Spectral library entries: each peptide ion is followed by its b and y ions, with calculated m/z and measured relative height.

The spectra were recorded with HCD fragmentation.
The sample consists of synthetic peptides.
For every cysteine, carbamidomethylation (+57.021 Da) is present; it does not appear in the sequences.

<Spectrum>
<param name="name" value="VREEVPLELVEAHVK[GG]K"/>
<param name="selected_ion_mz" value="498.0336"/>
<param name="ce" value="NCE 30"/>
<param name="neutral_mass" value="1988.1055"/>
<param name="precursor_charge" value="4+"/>
<mzs>147.113 307.169 313.193 348.711 355.695 389.251 413.233 459.601 462.767 488.319 514.262 519.309 583.830 613.330 625.378 640.372 688.898 696.415 823.467 825.458 924.526 1037.610</mzs>
<intensities>10 3 4 6 12 10 7 42 15 10 67 22 39 100 14 25 23 13 8 21 14 6</intensities>
<label>"y1" "b5++" "y4++" "y5++" "b6++" "y2" "y6++" "y11+++" "y7++" "y3" "b4" "y8++" "y9++" "b5" "y4" "y10++" "y11++" "y5" "b7" "y6" "y7" "y8"</label>
</Spectrum>

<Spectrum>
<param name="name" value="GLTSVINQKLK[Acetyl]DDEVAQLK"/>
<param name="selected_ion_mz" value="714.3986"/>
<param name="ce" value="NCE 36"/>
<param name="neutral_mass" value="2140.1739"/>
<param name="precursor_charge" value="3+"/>
<mzs>147.113 171.113 260.197 272.160 388.255 458.261 459.293 558.361 664.875 670.383 687.404 728.904 785.925 802.430 842.467 892.002 917.457 935.518 941.499 1087.563 1200.647 1328.742</mzs>
<intensities>55 100 64 36 28 5 79 28 28 5 27 4 26 27 25 4 52 3 14 60 63 23</intensities>
<label>"y1" "b2" "y2" "b3" "y3" "b5" "y4" "y5" "y11++" "b12++" "y6" "y12++" "y13++" "y7" "y14++" "y15++" "y8" "y16++" "b17++" "y9" "y10" "y11"</label>
</Spectrum>

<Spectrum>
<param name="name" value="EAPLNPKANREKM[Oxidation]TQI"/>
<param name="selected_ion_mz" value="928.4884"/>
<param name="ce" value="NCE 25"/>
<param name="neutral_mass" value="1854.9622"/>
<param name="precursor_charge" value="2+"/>
<mzs>828.448 862.941 863.967 1331.710</mzs>
<intensities>100 33 33 33</intensities>
<label>"y14++" "b15++" "y15++" "y11"</label>
</Spectrum>

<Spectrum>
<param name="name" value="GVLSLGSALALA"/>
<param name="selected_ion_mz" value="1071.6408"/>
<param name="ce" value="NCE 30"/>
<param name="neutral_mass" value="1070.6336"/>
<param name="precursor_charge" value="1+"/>
<mzs>157.097 270.181 357.213 470.297 527.319 614.351 685.388 798.472 869.509</mzs>
<intensities>12 32 45 31 17 18 100 75 66</intensities>
<label>"b2" "b3" "b4" "b5" "b6" "b7" "b8" "b9" "b10"</label>
</Spectrum>